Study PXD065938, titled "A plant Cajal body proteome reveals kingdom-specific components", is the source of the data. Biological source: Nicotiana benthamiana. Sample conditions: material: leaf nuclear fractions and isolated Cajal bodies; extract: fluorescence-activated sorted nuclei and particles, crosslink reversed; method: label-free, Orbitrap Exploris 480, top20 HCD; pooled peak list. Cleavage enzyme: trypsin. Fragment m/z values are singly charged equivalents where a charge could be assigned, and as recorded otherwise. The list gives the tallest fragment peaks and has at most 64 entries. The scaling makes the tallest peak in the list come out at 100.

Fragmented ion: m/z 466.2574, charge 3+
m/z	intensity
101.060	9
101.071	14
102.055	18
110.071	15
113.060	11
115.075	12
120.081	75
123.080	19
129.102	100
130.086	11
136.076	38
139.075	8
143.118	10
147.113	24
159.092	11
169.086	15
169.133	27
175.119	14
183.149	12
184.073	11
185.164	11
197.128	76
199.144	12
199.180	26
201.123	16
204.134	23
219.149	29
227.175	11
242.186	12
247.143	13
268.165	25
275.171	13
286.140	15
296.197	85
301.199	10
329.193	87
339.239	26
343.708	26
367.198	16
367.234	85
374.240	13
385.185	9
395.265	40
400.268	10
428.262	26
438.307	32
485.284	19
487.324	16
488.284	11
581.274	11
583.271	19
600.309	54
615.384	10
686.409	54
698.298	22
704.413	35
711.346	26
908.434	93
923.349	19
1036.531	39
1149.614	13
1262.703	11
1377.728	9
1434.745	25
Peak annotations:
  147.113 y1 +K
  204.134 y2 +G
  275.171 y3 +A
  374.240 y4 +V
  487.324 y5 +L
  615.384 y6 +Q
  711.346 b6
  129.102 y1-18
  130.086 y1-17
  101.071 imm(Q)
  102.055 imm(E)
  110.071 imm(H)
  120.081 imm(F)
Top hit: PHLSFEAQLVAGK
Chance of being right: 0.98
Modified residues: none
Formula: C64H101N17O18
Precursor error: -0.5 ppm
Backbone bonds with an ion: 7 of 12
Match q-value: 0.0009
Precursor neutral mass: 1395.750 Da